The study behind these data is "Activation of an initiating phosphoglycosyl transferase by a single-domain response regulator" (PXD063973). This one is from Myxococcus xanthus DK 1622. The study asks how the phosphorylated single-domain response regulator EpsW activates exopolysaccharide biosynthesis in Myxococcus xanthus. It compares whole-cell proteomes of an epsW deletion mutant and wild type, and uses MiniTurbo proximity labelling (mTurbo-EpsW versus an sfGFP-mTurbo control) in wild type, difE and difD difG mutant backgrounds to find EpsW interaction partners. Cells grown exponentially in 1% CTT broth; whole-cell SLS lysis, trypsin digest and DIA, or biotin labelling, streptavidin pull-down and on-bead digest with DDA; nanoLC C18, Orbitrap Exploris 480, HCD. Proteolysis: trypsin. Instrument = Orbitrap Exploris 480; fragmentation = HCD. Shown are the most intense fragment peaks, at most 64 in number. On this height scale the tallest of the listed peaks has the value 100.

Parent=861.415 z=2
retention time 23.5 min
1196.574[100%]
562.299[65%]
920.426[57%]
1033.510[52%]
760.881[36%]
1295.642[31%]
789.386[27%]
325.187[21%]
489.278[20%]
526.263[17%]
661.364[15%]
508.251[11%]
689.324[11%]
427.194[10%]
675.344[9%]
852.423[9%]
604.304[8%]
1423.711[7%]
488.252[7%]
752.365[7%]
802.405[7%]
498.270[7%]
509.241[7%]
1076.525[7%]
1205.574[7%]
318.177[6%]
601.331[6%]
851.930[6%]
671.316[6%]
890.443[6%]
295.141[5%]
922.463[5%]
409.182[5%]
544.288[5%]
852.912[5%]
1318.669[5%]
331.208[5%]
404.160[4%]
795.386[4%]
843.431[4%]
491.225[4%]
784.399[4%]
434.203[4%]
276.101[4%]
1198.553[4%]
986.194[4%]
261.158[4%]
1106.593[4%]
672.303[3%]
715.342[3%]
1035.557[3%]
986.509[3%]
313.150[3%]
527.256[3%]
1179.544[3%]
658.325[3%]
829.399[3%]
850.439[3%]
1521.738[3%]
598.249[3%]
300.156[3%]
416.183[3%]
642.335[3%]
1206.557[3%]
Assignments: 295.141 -> int. SPQ-H2O | 313.150 -> int. SPQ | 325.187 -> int. PQV | 331.208 -> y3 | 409.182 -> b5-H2O | 427.194 -> b5 | 488.252 -> int. PQVY | 489.278 -> y5 | 498.270 -> a6 | 508.251 -> b6-H2O | 526.263 -> b6 | 601.331 -> int. PQVYI | 604.304 -> y6 | 671.316 -> b7-H2O | 672.303 -> b7-NH3 | 675.344 -> y7 | 689.324 -> b7 | 752.365 -> y14-NH3++ | 760.881 -> y14++ | 784.399 -> b8-H2O | 789.386 -> y8 | 795.386 -> y15-H2O++ | 802.405 -> b8 | 852.912 -> prec-NH3++ | 920.426 -> y9 | 1033.510 -> y10 | 1179.544 -> y11-NH3 | 1196.574 -> y11 | 1295.642 -> y12 | 1423.711 -> y13
Assignment: GGSPQVYIMNADGTGVR
Probability: 0.99
Formula: C72H116N22O25S
Matched intensity: 70%
Cleavages seen: 11 of 16
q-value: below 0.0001
Organism: Myxococcus xanthus